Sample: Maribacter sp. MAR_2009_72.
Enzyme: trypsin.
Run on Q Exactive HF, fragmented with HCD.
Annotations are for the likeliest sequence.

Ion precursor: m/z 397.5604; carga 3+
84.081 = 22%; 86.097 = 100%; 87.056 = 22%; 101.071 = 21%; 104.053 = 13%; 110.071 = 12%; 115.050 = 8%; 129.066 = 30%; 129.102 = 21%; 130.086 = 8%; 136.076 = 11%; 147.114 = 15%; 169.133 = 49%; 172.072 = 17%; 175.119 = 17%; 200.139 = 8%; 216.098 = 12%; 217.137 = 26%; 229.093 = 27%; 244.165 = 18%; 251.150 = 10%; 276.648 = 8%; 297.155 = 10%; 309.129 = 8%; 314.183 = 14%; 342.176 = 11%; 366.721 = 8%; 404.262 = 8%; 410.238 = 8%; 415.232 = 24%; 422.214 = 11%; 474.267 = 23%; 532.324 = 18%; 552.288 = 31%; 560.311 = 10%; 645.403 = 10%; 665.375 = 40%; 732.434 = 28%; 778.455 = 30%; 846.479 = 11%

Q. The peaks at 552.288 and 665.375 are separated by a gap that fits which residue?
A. The spacing of 113.087 matches leucine or isoleucine (L/I), whose residue mass is 113.084.

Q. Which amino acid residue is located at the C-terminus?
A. K, that is, lysine.

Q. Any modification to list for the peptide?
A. No, nothing to report.

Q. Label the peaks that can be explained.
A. y1+ +K = 147.114 | y2+ +P = 244.165 | y4+ +GN = 415.232 | y5+ +H = 552.288 | y5++ = 276.648 | y6+ +I = 665.375 | y7+ +I = 778.455 | y11++ = 560.311 | b2+ +AG = 129.066 | y1-H2O+ = 129.102 | y1-NH3+ = 130.086 | a2+ = 101.071 | internal GG = 115.050 | internal GN = 172.072 | internal GGN = 229.093 | internal IH = 251.150 | internal HGN = 309.129 | internal GGNI = 342.176 | internal IHGN = 422.214 | imm. K-NH3 = 84.081 | imm. L/I = 86.097 | imm. N = 87.056 | imm. H = 110.071

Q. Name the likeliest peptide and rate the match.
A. AGGNIIIHGNPK
Assignment confidence: high

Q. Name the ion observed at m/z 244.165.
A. Identity of m/z 244.165: y2+ - the last 2 residues (PK), charge 1+.

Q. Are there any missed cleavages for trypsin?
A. None.

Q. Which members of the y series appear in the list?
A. y1, y2, y4, y5, y6, y7 and y11.